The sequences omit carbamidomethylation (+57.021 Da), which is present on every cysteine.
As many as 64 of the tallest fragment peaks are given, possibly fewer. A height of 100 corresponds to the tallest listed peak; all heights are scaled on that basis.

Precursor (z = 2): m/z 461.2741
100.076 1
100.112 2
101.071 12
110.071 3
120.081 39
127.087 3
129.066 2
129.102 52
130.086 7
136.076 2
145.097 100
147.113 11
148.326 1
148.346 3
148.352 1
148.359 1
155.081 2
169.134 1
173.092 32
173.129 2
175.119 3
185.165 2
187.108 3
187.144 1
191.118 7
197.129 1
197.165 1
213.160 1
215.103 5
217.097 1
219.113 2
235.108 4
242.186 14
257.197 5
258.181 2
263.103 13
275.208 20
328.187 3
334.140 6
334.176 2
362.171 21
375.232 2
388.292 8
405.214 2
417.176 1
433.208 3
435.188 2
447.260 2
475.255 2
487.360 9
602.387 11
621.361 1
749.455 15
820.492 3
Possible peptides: {"KFEEIKK": "weak", "YAGLLEKK": "very weak"}
Measured neutral mass: 920.534 Da
Peak assignments (first sequence):
147.11	y1
275.21	y2
388.29	y3
405.21	b3
129.10	y1-H2O
130.09	y1-NH3
257.20	y2-H2O
258.18	y2-NH3
120.08	F immonium

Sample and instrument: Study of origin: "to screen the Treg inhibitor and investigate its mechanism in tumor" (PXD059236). Organism(s): Homo sapiens. Sample conditions: strain: HEK293T expressing RUNX1-Clu-Myc; genotype: overexpression of RUNX1-Clu-Myc; treatment: MG132 then Lanatoside C; dose: MG132 5 µM; time: MG132 1 h, then Lanatoside C 6 h. Enzymatic digestion was performed using trypsin. Acquired on Orbitrap Fusion Lumos with HCD.